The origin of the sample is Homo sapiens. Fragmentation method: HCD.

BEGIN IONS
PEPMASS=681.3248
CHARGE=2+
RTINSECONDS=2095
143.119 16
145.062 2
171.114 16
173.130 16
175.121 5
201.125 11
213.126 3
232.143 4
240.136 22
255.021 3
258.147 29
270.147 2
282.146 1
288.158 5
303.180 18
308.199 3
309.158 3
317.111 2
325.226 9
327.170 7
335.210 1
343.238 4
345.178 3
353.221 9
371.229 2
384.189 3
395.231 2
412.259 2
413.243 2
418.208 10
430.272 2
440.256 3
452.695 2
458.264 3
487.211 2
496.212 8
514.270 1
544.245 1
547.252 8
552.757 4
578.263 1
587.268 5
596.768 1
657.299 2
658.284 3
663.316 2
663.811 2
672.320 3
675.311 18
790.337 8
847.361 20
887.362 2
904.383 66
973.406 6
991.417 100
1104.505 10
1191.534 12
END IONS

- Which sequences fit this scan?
  * GLSLSGGDQEDAGR - 99%

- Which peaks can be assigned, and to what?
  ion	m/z
a2	143.119
int. SG	145.062
b2	171.114
int. LS-CO	173.130
y1	175.121
int. LS	201.125
y2	232.143
b3-H2O	240.136
b3	258.147
int. SLS-H2O	270.147
int. SLS	288.158
y3	303.180
int. SGGD	317.111
a4	343.238
int. SLSG	345.178
b4-H2O	353.221
b4	371.229
y4	418.208
a5	430.272
b5-H2O	440.256
y9^2	452.695
b5	458.264
y10-H2O^2	487.211
y10^2	496.212
y11-NH3^2	544.245
y5	547.252
y11^2	552.757
y12-H2O^2	587.268
y6-H2O	657.299
y6-NH3	658.284
precursor-H2O^2	672.320
y6	675.311
y7	790.337
y8	847.361
y9-NH3	887.362
y9	904.383
y10-H2O	973.406
y10	991.417
y11	1104.505
y12	1191.534

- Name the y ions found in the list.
  y1, y2, y3, y4, y5, y6, y7, y8, y9, y10, y11 and y12.

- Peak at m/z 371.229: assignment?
  m/z 371.229 represents b4, namely the first 4 residues (GLSL), charge 1+.